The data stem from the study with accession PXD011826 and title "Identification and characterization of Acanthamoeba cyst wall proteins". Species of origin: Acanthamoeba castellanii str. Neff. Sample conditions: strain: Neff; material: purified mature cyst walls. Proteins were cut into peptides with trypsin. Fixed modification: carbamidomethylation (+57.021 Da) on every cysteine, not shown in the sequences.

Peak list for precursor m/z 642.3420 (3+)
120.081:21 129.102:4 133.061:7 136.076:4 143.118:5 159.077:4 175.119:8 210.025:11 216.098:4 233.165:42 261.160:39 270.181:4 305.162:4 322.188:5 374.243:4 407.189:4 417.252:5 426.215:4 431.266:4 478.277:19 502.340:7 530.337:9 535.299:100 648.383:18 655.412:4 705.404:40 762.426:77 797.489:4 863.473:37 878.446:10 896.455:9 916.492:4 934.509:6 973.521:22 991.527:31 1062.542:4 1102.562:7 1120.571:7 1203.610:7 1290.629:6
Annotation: imm F = 120.081, int TG = 159.077, y1 = 175.119, int TGG = 216.098, a2 = 233.165, b2 = 261.160, int LGV = 270.181, y2-NH3 = 305.162, y2 = 322.188, b3 = 374.243, int FLGV = 417.252, b4 = 431.266, y4 = 478.277, a5 = 502.340, b5 = 530.337, y5 = 535.299, y6 = 648.383, y7 = 705.404, y8 = 762.426, y9 = 863.473, y10 = 934.509, y11-H2O = 973.521, b11 = 1062.542, y12-H2O = 1102.562, y12 = 1120.571, y13-H2O = 1203.610
Putative peptide: LFLGVSSTEGATGGIGGVFR
Probability: 0.99
PTMs: none
Formula: C86H137N23O27
Monoisotopic mass: 1924.0054 Da
Error: -0.7 ppm
Intensity explained: 82%
Cleavages seen: 14 of 19
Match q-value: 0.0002
Observed mass: 1924.004 Da
Residues the ladder does not order: L1-F2, S6-T8, E9-G10, G17-V18